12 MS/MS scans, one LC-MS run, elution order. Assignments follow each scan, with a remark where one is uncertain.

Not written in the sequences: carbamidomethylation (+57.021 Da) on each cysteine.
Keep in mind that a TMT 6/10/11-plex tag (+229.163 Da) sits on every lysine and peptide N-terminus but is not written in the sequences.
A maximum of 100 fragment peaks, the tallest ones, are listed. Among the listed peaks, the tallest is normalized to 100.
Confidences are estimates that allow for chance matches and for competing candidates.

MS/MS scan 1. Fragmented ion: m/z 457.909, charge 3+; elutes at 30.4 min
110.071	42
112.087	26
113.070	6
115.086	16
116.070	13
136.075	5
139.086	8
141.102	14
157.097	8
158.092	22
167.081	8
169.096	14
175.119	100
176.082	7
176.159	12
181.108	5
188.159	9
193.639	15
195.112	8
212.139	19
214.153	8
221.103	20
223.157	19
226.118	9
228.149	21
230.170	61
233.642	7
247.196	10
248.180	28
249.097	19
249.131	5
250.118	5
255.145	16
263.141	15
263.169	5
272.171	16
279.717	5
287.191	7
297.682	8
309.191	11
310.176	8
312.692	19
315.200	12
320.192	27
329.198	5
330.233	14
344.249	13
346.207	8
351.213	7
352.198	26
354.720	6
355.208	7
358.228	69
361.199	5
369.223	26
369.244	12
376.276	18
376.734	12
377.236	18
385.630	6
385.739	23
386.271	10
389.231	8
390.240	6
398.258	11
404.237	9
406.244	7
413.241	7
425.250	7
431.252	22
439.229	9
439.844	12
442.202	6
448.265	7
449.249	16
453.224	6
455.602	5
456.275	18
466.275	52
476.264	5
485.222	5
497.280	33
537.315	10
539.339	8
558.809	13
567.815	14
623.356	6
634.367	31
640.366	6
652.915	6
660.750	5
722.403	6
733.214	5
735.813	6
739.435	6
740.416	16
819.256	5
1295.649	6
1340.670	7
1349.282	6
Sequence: RS[+79.9663]PSPAPPPR isolated at M+1
Probability: 85%
Other possibilities: RSPS[+79.9663]PAPPPR isolated at M+1 (confidence 15%)
The site of the modification is ambiguous.
Theoretical neutral mass: 1369.7070 Da
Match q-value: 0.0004
Neutral mass: 1370.705 Da (M+1 peak)
Peaks accounted for for the leading candidate: 175.119 = y1 | 272.171 = y2 | 369.223 = y3 | 466.275 = y4 | 233.642 = y4++ | 537.315 = y5 | 634.367 = y6 | 361.199 = y7++ | 386.271 = b1 | 193.639 = b1++ | 453.224 = b6++ | 158.092 = y1-NH3 | 255.145 = y2-NH3 | 351.213 = y3-H2O | 352.198 = y3-NH3 | 448.265 = y4-H2O | 449.249 = y4-NH3 | 228.149 = b2-H3PO4++ | 320.192 = b4-H3PO4++ | 404.237 = b6-H3PO4++ | 112.087 = imm. R-NH3 | 230.170 = whole tag

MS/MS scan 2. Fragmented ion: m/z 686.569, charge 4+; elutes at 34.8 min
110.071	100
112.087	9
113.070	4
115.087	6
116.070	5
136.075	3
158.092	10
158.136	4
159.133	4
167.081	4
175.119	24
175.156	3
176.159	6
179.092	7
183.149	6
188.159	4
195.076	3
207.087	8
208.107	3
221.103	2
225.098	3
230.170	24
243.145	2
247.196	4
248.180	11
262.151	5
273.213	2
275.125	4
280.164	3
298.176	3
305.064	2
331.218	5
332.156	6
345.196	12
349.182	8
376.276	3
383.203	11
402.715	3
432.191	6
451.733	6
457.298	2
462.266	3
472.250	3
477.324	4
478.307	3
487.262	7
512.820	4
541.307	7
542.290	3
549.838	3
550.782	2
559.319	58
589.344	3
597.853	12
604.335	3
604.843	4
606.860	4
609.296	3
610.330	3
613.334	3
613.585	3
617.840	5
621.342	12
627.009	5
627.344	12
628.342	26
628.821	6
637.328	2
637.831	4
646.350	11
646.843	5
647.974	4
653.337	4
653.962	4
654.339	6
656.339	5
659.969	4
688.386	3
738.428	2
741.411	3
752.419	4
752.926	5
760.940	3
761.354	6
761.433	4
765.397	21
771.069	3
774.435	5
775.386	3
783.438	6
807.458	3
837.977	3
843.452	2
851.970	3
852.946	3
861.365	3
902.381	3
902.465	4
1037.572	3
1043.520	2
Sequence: DKPRS[+79.9663]TS[+79.9663]PAGQHHS[+79.9663]PISSR
Probability: 75%
Other possibilities: DKPRS[+79.9663]T[+79.9663]SPAGQHHS[+79.9663]PISSR (confidence 10%); DKPRST[+79.9663]S[+79.9663]PAGQHHS[+79.9663]PISSR (confidence 10%)
The site of the modification is ambiguous.
Neutral mass: 2742.247 Da
Peaks accounted for for the leading candidate: 175.119 = y1 | 262.151 = y2 | 349.182 = y3 | 462.266 = y4 | 559.319 = y5 | 280.164 = y5++ | 432.191 = y7++ | 345.196 = b1 | 478.307 = b4++ | 158.092 = y1-NH3 | 332.156 = y3-NH3 | 541.307 = y5-H2O | 542.290 = y5-NH3 | 628.342 = y6-H3PO4 | 765.397 = y7-H3PO4 | 383.203 = y7-H3PO4++ | 902.465 = y8-H3PO4 | 451.733 = y8-H3PO4++ | 512.820 = b5-H3PO4++ | 646.843 = b7-H3PO4++ | 275.125 = int(HH) | 298.176 = int(PIS) | 305.064 = int(HS[+79.9663]) | 110.071 = imm. H | 112.087 = imm. R-NH3 | 230.170 = whole tag

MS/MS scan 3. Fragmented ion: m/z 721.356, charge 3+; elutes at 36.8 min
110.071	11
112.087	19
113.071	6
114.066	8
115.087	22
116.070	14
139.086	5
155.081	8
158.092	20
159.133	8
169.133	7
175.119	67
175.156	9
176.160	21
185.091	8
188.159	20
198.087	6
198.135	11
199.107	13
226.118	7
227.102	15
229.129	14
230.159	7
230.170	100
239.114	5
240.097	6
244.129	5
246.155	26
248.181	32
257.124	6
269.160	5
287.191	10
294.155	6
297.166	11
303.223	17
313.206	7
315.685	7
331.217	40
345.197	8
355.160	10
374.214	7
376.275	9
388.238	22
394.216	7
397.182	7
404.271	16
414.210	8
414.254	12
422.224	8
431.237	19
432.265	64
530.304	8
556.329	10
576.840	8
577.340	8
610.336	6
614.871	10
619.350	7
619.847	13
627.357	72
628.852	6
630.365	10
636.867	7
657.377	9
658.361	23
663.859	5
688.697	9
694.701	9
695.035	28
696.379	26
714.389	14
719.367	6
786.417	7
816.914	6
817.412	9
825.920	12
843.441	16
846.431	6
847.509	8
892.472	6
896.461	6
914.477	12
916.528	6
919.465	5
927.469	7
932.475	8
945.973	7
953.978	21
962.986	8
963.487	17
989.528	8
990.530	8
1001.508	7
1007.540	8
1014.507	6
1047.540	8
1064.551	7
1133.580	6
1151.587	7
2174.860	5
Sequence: TTPQ[+0.9840]QGAS[+79.9663]GPGRSPVGQAR
Probability: 70%
Other possibilities: TTPQQ[+0.9840]GAS[+79.9663]GPGRSPVGQAR (confidence 15%)
Neutral mass: 2161.046 Da
Peaks accounted for for the leading candidate: 175.119 = y1 | 246.155 = y2 | 374.214 = y3 | 431.237 = y4 | 530.304 = y5 | 627.357 = y6 | 714.389 = y7 | 331.217 = b1 | 432.265 = b2 | 658.361 = b4 | 786.417 = b5 | 843.441 = b6 | 914.477 = b7 | 158.092 = y1-NH3 | 229.129 = y2-NH3 | 414.210 = y4-NH3 | 610.336 = y6-NH3 | 696.379 = y7-H2O | 1007.540 = y10-NH3 | 1064.551 = y11-NH3 | 816.914 = y17-H3PO4++ | 414.254 = b2-H2O | 896.461 = b7-H2O | 719.367 = b13-H3PO4++ | 303.223 = a1 | 404.271 = a2 | 630.365 = a4 | 688.697 = parent-H3PO4+++ | 155.081 = int(GP) | 185.091 = int(SP) | 199.107 = int(TP) | 227.102 = int(PQ[+0.9840]) | 257.124 = int(QGA) | 355.160 = int(PQ[+0.9840]Q) | 112.087 = imm. R-NH3 | 230.170 = whole tag | 817.412 = y17-H3PO4++ M+1

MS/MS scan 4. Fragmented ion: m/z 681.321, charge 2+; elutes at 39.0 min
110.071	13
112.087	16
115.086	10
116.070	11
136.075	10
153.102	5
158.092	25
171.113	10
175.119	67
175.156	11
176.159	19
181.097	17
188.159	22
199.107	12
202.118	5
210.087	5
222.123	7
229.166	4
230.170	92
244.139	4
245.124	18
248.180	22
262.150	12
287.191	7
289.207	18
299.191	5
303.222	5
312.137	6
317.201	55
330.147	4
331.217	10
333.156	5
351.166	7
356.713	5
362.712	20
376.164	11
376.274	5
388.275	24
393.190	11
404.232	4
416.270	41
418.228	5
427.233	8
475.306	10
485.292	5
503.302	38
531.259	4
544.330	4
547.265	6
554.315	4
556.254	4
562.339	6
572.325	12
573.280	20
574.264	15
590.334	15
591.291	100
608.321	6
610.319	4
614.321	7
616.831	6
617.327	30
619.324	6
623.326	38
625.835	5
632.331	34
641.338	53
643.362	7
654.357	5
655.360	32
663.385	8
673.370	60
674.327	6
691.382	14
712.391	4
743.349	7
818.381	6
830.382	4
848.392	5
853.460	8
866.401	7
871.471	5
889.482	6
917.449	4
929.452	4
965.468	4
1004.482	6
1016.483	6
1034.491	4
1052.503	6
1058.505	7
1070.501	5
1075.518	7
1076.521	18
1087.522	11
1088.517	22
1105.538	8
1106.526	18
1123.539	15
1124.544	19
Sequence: SVSST[+79.9663]PTMSR
Probability: 95%
Theoretical neutral mass: 1360.6261 Da
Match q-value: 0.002
Neutral mass: 1360.627 Da
Peaks accounted for: 175.119 = y1 | 262.150 = y2 | 393.190 = y3 | 591.291 = y5 | 317.201 = b1 | 416.270 = b2 | 503.302 = b3 | 590.334 = b4 | 158.092 = y1-NH3 | 244.139 = y2-H2O | 245.124 = y2-NH3 | 376.164 = y3-NH3 | 573.280 = y5-H2O | 574.264 = y5-NH3 | 674.327 = y6-H3PO4 | 848.392 = y8-H3PO4 | 485.292 = b3-H2O | 572.325 = b4-H2O | 673.370 = b5-H3PO4 | 871.471 = b7-H3PO4 | 289.207 = a1 | 388.275 = a2 | 475.306 = a3 | 562.339 = a4 | 632.331 = parent-H3PO4++ | 171.113 = int(PT-CO) | 181.097 = int(PT-H2O) | 199.107 = int(PT) | 312.137 = int(PTM-H2O) | 330.147 = int(PTM) | 112.087 = imm. R-NH3 | 230.170 = whole tag

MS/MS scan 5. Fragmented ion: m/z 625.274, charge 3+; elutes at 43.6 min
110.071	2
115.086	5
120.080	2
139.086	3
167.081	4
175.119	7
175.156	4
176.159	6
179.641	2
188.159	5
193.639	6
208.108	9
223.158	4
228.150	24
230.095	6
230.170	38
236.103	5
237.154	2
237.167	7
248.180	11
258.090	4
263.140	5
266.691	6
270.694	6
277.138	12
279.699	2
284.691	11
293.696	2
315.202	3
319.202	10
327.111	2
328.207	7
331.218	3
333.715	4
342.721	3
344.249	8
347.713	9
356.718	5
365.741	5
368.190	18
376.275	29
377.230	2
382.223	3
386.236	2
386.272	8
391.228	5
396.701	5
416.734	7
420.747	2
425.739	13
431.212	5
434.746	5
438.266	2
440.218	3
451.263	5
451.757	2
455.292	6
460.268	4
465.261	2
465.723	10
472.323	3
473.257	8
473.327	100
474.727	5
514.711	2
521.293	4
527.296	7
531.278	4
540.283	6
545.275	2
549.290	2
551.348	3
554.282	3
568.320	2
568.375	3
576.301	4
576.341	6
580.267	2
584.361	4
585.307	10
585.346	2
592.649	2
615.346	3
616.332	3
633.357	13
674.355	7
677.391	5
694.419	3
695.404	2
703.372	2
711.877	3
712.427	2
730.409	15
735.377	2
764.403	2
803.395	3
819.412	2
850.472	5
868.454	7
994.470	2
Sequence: RS[+79.9663]LSGS[+79.9663]S[+79.9663]PCPK
Probability: 65%
Other possibilities: RS[+79.9663]LS[+79.9663]GSS[+79.9663]PCPK (confidence 30%)
The site of the modification is ambiguous.
Neutral mass: 1872.800 Da
Peaks accounted for for the leading candidate: 376.275 = y1 | 473.327 = y2 | 237.167 = y2++ | 633.357 = y3 | 730.409 = y4 | 386.272 = b1 | 193.639 = b1++ | 277.138 = b2++ | 615.346 = y3-H2O | 616.332 = y3-NH3 | 455.292 = b2-H3PO4 | 228.150 = b2-H3PO4++ | 568.375 = b3-H3PO4 | 284.691 = b3-H3PO4++ | 735.377 = b4-H2O | 328.207 = b4-H3PO4++ | 368.190 = b4-H2O++ | 712.427 = b5-H3PO4 | 356.718 = b5-H3PO4++ | 396.701 = b5-H2O++ | 440.218 = b6-H3PO4++ | 230.095 = int(PC-CO) | 258.090 = int(PC) | 230.170 = whole tag

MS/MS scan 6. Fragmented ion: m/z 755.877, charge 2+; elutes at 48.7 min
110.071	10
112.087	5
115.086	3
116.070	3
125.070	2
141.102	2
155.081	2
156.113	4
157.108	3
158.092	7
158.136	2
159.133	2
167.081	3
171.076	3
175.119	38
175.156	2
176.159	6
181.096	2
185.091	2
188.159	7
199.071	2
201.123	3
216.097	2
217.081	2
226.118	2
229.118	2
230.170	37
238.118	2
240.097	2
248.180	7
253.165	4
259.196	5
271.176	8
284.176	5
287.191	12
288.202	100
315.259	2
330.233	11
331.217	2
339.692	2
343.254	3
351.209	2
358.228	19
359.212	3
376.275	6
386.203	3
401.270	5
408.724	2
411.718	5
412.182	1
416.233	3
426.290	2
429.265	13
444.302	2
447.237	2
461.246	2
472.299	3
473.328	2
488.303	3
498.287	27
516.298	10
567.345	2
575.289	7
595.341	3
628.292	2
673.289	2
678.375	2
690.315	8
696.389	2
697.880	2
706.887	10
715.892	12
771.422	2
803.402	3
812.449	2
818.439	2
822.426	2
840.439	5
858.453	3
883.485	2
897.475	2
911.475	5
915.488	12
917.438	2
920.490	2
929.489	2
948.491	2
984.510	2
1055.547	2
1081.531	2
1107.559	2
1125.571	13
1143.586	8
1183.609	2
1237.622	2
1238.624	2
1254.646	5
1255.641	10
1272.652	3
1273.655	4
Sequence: GAAS[+79.9663]PTGSAVDIR
Probability: 95%
Theoretical neutral mass: 1509.7391 Da
Neutral mass: 1509.739 Da
Peaks accounted for: 175.119 = y1 | 288.202 = y2 | 818.439 = y8 | 915.488 = y9 | 287.191 = b1 | 358.228 = b2 | 429.265 = b3 | 157.108 = y1-H2O | 158.092 = y1-NH3 | 271.176 = y2-NH3 | 386.203 = y3-NH3 | 897.475 = y9-H2O | 984.510 = y10-H3PO4 | 1055.547 = y11-H3PO4 | 498.287 = b4-H3PO4 | 595.341 = b5-H3PO4 | 696.389 = b6-H3PO4 | 840.439 = b8-H3PO4 | 911.475 = b9-H3PO4 | 1125.571 = b11-H3PO4 | 259.196 = a1 | 330.233 = a2 | 401.270 = a3 | 706.887 = parent-H3PO4++ | 201.123 = int(DI-CO) | 216.097 = int(GSA) | 229.118 = int(DI) | 112.087 = imm. R-NH3 | 230.170 = whole tag

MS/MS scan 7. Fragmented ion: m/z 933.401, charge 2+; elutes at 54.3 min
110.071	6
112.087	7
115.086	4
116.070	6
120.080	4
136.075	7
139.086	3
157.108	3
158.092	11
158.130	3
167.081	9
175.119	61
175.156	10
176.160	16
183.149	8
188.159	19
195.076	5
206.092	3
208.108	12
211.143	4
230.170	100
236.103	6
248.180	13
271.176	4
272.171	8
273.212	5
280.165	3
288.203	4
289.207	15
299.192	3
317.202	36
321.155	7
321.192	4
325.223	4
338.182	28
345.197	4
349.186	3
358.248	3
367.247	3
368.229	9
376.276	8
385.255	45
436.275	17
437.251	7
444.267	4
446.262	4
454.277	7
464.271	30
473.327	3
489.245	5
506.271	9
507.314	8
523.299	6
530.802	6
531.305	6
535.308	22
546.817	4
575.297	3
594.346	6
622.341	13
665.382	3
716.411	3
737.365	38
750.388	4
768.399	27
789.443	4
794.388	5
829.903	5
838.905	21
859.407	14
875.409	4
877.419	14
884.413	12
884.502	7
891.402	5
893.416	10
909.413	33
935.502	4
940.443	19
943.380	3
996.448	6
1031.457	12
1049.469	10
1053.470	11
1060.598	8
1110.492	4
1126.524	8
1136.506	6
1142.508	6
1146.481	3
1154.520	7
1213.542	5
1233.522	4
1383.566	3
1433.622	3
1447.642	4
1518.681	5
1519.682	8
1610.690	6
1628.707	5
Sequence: SFASDGDSGTCS[+79.9663]PLR
Probability: 99%
Theoretical neutral mass: 1864.7865 Da
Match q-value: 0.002
Neutral mass: 1864.787 Da
Peaks accounted for: 175.119 = y1 | 288.203 = y2 | 385.255 = y3 | 317.202 = b1 | 464.271 = b2 | 535.308 = b3 | 622.341 = b4 | 737.365 = b5 | 794.388 = b6 | 909.413 = b7 | 996.448 = b8 | 1053.470 = b9 | 1154.520 = b10 | 157.108 = y1-H2O | 158.092 = y1-NH3 | 271.176 = y2-NH3 | 367.247 = y3-H2O | 368.229 = y3-NH3 | 454.277 = y4-H3PO4 | 859.407 = y8-H3PO4 | 1031.457 = y10-H3PO4 | 1146.481 = y11-H3PO4 | 1233.522 = y12-H3PO4 | 446.262 = b2-H2O | 891.402 = b7-H2O | 1136.506 = b10-H2O | 1383.566 = b12-H3PO4 | 289.207 = a1 | 436.275 = a2 | 507.314 = a3 | 594.346 = a4 | 1126.524 = a10 | 884.413 = parent-H3PO4++ | 183.149 = int(PL-CO) | 211.143 = int(PL) | 112.087 = imm. R-NH3 | 120.080 = imm. F | 230.170 = whole tag

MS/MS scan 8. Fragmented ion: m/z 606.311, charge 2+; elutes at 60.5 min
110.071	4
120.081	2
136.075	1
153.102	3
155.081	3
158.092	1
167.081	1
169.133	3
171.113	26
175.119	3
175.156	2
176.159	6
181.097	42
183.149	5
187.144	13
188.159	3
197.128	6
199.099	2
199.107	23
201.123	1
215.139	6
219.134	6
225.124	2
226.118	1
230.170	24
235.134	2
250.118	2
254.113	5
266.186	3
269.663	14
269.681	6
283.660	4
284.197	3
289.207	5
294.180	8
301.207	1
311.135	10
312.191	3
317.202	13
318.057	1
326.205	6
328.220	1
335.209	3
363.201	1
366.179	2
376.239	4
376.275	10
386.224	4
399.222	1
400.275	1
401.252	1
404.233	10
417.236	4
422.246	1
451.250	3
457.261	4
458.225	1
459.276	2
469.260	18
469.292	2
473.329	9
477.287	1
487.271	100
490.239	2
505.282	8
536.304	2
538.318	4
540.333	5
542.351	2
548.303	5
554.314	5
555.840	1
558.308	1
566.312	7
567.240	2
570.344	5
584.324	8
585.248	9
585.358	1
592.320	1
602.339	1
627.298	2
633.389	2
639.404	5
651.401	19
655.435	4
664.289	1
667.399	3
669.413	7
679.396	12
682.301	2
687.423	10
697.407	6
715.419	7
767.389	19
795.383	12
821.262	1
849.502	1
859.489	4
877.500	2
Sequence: SST[+79.9663]PLPTIS
Probability: 85%
Other possibilities: SSTPLPT[+79.9663]IS (confidence 5%)
The site of the modification is ambiguous.
Theoretical neutral mass: 1210.6049 Da
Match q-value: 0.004
Neutral mass: 1210.607 Da
Peaks accounted for for the leading candidate: 219.134 = y2 | 417.236 = y4 | 317.202 = b1 | 404.233 = b2 | 585.248 = b3 | 682.301 = b4 | 795.383 = b5 | 201.123 = y2-H2O | 399.222 = y4-H2O | 386.224 = b2-H2O | 487.271 = b3-H3PO4 | 567.240 = b3-H2O | 584.324 = b4-H3PO4 | 664.289 = b4-H2O | 697.407 = b5-H3PO4 | 289.207 = a1 | 376.239 = a2 | 767.389 = a5 | 294.180 = int(LPT-H2O) | 312.191 = int(LPT) | 230.170 = whole tag

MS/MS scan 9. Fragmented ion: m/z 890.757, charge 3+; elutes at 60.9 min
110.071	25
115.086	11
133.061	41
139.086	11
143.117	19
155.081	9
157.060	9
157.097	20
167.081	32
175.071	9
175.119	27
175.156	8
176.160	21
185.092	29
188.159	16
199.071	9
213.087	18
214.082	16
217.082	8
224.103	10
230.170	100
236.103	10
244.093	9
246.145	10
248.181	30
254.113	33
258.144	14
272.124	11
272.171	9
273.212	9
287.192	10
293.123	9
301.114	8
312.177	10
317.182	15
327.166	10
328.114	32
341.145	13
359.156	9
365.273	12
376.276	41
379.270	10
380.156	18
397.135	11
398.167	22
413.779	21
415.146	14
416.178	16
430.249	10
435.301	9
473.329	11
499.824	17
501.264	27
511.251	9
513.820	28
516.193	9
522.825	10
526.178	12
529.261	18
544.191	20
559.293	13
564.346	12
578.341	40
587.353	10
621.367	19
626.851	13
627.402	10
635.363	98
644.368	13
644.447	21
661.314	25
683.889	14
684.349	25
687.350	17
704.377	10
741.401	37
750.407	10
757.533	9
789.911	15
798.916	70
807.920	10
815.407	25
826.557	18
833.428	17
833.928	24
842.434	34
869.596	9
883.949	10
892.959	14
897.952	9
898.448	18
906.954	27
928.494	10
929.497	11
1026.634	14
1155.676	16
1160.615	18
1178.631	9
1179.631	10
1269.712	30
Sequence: GKLS[+79.9663]AEENPDDSEVPSSSGIN
Probability: 99%
Theoretical neutral mass: 2669.2475 Da
Neutral mass: 2669.249 Da
Peaks accounted for: 133.061 = y1 | 246.145 = y2 | 661.314 = y7 | 287.192 = b1 | 644.447 = b2 | 757.533 = b3 | 379.270 = b3++ | 684.349 = b8++ | 826.557 = b4-H3PO4 | 413.779 = b4-H3PO4++ | 1026.634 = b6-H3PO4 | 513.820 = b6-H3PO4++ | 1155.676 = b7-H3PO4 | 578.341 = b7-H3PO4++ | 1269.712 = b8-H3PO4 | 635.363 = b8-H3PO4++ | 683.889 = b9-H3PO4++ | 741.401 = b10-H3PO4++ | 798.916 = b11-H3PO4++ | 842.434 = b12-H3PO4++ | 906.954 = b13-H3PO4++ | 254.113 = int(PSS-H2O) | 258.144 = int(SGI) | 272.124 = int(PSS) | 328.114 = int(PDD) | 341.145 = int(ENP) | 359.156 = int(PSSS) | 415.146 = int(PDDS) | 416.178 = int(PSSSG) | 529.261 = int(PSSSGI) | 544.191 = int(PDDSE) | 230.170 = whole tag

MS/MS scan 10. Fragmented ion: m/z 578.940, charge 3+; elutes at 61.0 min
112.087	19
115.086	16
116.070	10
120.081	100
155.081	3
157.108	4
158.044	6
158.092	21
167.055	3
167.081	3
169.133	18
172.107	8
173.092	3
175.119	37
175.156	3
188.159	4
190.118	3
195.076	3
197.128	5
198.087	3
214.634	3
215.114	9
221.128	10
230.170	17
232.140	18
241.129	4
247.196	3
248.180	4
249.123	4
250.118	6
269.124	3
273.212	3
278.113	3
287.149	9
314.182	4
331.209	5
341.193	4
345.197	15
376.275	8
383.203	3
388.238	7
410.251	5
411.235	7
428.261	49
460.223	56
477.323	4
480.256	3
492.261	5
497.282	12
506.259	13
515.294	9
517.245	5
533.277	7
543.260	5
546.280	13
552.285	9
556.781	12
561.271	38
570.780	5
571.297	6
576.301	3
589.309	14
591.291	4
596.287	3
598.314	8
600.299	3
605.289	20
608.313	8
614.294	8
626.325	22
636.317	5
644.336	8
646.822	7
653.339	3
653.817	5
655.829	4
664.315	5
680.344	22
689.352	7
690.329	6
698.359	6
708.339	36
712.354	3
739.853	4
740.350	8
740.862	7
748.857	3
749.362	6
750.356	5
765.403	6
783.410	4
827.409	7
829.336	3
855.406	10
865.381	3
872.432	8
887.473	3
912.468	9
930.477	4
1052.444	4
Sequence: DN[+0.9840]T[+79.9663]FFRESPVGR
Probability: 90%
Theoretical neutral mass: 1733.7977 Da
Neutral mass: 1733.798 Da
Peaks accounted for: 175.119 = y1 | 232.140 = y2 | 331.209 = y3 | 428.261 = y4 | 214.634 = y4++ | 515.294 = y5 | 644.336 = y6 | 345.197 = b1 | 460.223 = b2 | 157.108 = y1-H2O | 158.092 = y1-NH3 | 215.114 = y2-NH3 | 314.182 = y3-NH3 | 410.251 = y4-H2O | 411.235 = y4-NH3 | 497.282 = y5-H2O | 626.325 = y6-H2O | 783.410 = y7-NH3 | 930.477 = y8-NH3 | 589.309 = y10-H3PO4++ | 646.822 = y11-H3PO4++ | 543.260 = b3-H3PO4 | 690.329 = b4-H3PO4 | 605.289 = b8-H3PO4++ | 653.817 = b9-H3PO4++ | 546.280 = parent-H3PO4+++ | 169.133 = int(PV-CO) | 197.128 = int(PV) | 112.087 = imm. R-NH3 | 120.081 = imm. F | 230.170 = whole tag

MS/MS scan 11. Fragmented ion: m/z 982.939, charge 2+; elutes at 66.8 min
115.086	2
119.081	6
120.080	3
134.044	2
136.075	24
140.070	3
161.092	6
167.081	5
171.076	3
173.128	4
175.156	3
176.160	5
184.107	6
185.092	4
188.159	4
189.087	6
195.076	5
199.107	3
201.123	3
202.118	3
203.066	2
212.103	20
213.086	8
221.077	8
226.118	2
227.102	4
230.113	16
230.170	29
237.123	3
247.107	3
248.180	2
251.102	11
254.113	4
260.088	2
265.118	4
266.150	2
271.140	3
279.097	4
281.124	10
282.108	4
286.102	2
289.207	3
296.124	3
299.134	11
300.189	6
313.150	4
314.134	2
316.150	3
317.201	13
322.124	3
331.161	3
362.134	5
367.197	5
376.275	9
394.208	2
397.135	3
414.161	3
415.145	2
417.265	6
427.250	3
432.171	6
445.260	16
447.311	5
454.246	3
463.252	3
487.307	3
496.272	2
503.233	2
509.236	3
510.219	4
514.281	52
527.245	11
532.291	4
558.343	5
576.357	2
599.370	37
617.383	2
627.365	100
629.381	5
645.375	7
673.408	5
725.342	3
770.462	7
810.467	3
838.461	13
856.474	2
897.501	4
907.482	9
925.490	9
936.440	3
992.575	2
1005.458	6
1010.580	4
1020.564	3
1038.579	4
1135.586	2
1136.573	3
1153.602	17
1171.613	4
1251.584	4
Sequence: SQS[+79.9663]LPNSLDYTQTSD
Probability: 95%
Theoretical neutral mass: 1963.8615 Da
Neutral mass: 1963.863 Da
Peaks accounted for: 134.044 = y1 | 221.077 = y2 | 322.124 = y3 | 317.201 = b1 | 445.260 = b2 | 725.342 = b4 | 936.440 = b6 | 1251.584 = b9 | 203.066 = y2-H2O | 432.171 = y4-H2O | 427.250 = b2-H2O | 514.281 = b3-H3PO4 | 627.365 = b4-H3PO4 | 838.461 = b6-H3PO4 | 925.490 = b7-H3PO4 | 1005.458 = b7-H2O | 1038.579 = b8-H3PO4 | 1153.602 = b9-H3PO4 | 289.207 = a1 | 417.265 = a2 | 161.092 = int(TS-CO) | 171.076 = int(TS-H2O) | 173.128 = int(SL-CO) | 184.107 = int(PN-CO) | 189.087 = int(TS) | 201.123 = int(SL) | 202.118 = int(TQ-CO) | 212.103 = int(PN) | 230.113 = int(TQ) | 237.123 = int(YT-CO) | 247.107 = int(YT-H2O) | 251.102 = int(DY-CO) | 265.118 = int(YT) | 279.097 = int(DY) | 281.124 = int(PNS-H2O) | 299.134 = int(PNS) | 313.150 = int(TQT-H2O) | 316.150 = int(SLD) | 331.161 = int(TQT) | 527.245 = int(PNSLD) | 136.075 = imm. Y | 230.170 = whole tag

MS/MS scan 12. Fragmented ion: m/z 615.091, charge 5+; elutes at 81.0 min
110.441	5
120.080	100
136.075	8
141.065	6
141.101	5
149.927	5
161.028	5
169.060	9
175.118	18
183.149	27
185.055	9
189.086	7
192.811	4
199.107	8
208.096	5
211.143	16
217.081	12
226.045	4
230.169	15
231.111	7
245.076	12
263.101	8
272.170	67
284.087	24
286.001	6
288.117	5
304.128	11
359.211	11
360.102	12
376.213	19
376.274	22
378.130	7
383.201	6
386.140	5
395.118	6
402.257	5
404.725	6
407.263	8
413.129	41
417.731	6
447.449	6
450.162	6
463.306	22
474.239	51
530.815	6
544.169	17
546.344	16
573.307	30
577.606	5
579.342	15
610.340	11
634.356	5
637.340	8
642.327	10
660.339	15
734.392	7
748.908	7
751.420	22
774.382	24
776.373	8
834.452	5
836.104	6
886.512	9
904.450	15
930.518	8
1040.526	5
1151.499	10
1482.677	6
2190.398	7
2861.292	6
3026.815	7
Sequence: EDVSNFDDEFTSEAPILT[+79.9663]PPREPR isolated at M+1
Probability: 99%
Theoretical neutral mass: 3069.4171 Da
Neutral mass: 3070.419 Da (M+1 peak)
Peaks accounted for: 175.118 = y1 | 272.170 = y2 | 751.420 = y6 | 376.213 = y6++ | 359.211 = b1 | 474.239 = b2 | 573.307 = b3 | 660.339 = b4 | 774.382 = b5 | 1151.499 = b8 | 383.201 = y3-H2O | 637.340 = y5-NH3 | 734.392 = y6-NH3 | 834.452 = y7-H3PO4 | 417.731 = y7-H3PO4++ | 530.815 = y9-H3PO4++ | 579.342 = y10-H3PO4++ | 642.327 = b4-H2O | 183.149 = int(PI-CO) | 189.086 = int(TS) | 211.143 = int(PI) | 217.081 = int(SE) | 245.076 = int(DE) | 263.101 = int(FD) | 288.117 = int(SEA) | 360.102 = int(DDE) | 378.130 = int(FDD) | 120.080 = imm. F | 230.169 = whole tag

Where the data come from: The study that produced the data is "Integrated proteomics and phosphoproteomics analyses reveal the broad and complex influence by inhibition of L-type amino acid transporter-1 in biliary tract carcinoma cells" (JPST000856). The sample under study is from Homo sapiens. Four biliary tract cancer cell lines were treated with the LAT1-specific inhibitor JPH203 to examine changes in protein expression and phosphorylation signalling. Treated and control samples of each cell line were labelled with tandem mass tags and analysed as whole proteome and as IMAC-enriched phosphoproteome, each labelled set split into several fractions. The digest was prepared with trypsin. Recorded on Q Exactive.